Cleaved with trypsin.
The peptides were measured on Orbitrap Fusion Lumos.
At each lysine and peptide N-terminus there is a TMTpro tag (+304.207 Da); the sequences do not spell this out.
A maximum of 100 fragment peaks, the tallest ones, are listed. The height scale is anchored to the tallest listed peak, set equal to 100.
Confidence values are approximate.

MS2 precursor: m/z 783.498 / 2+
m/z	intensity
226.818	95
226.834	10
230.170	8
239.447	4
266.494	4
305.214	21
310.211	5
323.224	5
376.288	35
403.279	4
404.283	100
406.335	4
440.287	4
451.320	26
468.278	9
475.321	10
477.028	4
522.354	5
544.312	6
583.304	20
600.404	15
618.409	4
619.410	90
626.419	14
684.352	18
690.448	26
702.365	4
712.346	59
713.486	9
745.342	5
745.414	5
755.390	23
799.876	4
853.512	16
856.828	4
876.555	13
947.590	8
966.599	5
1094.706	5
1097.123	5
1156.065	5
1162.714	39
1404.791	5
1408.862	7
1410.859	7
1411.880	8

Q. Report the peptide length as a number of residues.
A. Its length is 9 residues.

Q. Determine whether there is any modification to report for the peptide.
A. None.

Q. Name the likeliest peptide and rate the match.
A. VPVIYAPAK - 99%

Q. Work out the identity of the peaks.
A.
451.320: y1
522.354: y2
619.410: y3
690.448: y4
853.512: y5
966.599: y6
1162.714: y8
404.283: b1
600.404: b3
713.486: b4
876.555: b5
947.590: b6
376.288: a1
310.211: int PVI
544.312: int PVIYA
305.214: intact tag

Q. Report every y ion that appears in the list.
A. y1, y2, y3, y4, y5, y6 and y8.

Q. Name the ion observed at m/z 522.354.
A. Peak m/z 522.354 -> y2: the last 2 residues (AK), charge 1+.